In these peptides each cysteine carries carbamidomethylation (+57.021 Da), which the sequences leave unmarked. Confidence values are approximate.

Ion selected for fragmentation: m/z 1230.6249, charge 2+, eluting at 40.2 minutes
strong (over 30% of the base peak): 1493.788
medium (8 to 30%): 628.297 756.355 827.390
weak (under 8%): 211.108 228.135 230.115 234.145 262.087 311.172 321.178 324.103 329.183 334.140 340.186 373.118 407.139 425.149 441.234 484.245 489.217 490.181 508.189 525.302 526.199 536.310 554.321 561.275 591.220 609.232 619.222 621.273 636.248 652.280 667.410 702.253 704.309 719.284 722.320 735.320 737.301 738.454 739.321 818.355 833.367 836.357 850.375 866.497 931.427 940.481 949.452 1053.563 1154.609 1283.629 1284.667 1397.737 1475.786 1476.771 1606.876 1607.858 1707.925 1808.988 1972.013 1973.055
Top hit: VQTCYTTIPIETLLAQGSYSSK (confidence 99%)
Matched intensity: 75% | Bonds covered: 16 of 21 | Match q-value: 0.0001 | Neutral mass: 2459.235 Da
Peak labels: 1493.788 -> y14; 827.390 -> y8; 628.297 -> y6; 756.355 -> y7; 228.135 -> b2; 1707.925 -> y16; 940.481 -> y9; 1606.876 -> y15; 425.149 -> internal TCY; 1808.988 -> y17; 949.452 -> b8-H2O; 1154.609 -> y11; 836.357 -> b7-H2O; 1475.786 -> y14-H2O; 1476.771 -> y14-NH3; 262.087 -> internal TC; 739.321 -> y7-NH3; 667.410 -> internal PIETLL; 1053.563 -> y10; 329.183 -> b3; 554.321 -> internal PIETL; 526.199 -> internal TCYT; 1972.013 -> y18; 407.139 -> internal TCY-H2O; 735.320 -> b6-H2O; 489.217 -> b4; 652.280 -> b5; 340.186 -> internal PIE; 324.103 -> internal CY; 484.245 -> y4; 211.108 -> b2-NH3; 230.115 -> internal QT; 234.145 -> y2; 321.178 -> y3; 441.234 -> internal PIET; 311.172 -> b3-H2O

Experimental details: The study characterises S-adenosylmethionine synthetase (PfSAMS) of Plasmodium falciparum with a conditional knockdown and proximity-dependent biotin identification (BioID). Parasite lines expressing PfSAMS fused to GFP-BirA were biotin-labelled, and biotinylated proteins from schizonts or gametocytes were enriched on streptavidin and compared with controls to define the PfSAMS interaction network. The enzyme used for digestion was trypsin. Fragmentation: HCD.